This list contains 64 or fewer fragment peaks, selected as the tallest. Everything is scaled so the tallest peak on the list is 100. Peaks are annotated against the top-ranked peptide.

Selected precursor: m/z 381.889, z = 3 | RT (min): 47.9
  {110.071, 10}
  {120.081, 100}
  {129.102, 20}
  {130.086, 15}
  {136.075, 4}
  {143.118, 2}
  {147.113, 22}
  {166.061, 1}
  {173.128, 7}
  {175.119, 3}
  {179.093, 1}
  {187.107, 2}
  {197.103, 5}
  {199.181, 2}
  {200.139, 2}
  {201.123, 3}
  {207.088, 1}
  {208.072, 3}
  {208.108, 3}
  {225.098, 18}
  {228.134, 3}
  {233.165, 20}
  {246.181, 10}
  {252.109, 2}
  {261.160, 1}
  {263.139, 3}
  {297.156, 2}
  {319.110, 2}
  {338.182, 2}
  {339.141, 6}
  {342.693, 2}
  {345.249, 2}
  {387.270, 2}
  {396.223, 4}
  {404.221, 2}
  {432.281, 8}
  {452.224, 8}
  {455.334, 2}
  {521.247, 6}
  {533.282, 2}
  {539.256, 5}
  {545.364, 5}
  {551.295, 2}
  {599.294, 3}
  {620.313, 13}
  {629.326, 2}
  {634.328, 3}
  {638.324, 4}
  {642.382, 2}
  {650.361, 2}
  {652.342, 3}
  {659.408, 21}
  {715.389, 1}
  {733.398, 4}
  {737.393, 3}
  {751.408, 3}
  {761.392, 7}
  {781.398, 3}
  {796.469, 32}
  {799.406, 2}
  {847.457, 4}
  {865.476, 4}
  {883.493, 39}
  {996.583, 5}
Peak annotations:
* 147.113 = y_1 +K
* 246.181 = y_2 +V
* 345.249 = y_3 +V
* 173.128 = y_3++
* 432.281 = y_4 +S
* 545.364 = y_5 +L
* 659.408 = y_6 +N
* 796.469 = y_7 +H
* 883.493 = y_8 +S
* 996.583 = y_9 +I
* 261.160 = b_2 +FI
* 599.294 = b_5 +SHN
* 799.406 = b_7 +LS
* 129.102 = y_1-H2O
* 130.086 = y_1-NH3
* 642.382 = y_6-NH3
* 781.398 = b_7-H2O
* 233.165 = a_2
* 187.107 = int. SV
* 197.103 = int. SH-CO
* 200.139 = int. NL-CO
* 201.123 = int. IS
* 207.088 = int. SH-H2O
* 225.098 = int. SH
* 228.134 = int. NL
* 252.109 = int. HN
* 338.182 = int. ISH
* 339.141 = int. SHN
* 452.224 = int. ISHN
* 110.071 = imm H
* 120.081 = imm F
Rank 1: FISHNLSVVK [very strong]
Formula: C53H86N14O14 | Monoisotopic mass: 1142.6448 Da | Share of listed intensity explained: 78% | Backbone bonds with an ion: 9 of 9 | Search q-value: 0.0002 | Specificity: one end was not made by the enzyme | Order not shown by the fragments: none

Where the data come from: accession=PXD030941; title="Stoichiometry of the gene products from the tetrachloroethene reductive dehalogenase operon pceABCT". Sonication lysis, ultracentrifugation into soluble and membrane fractions, RapiGest, reduction/alkylation, Trypsin/LysC digestion, C18 stage tip; nanoLC C18 150 min gradient on Orbitrap Exploris 480, DDA top10 HCD. The digesting enzyme was trypsin. The instrument was Orbitrap Exploris 480.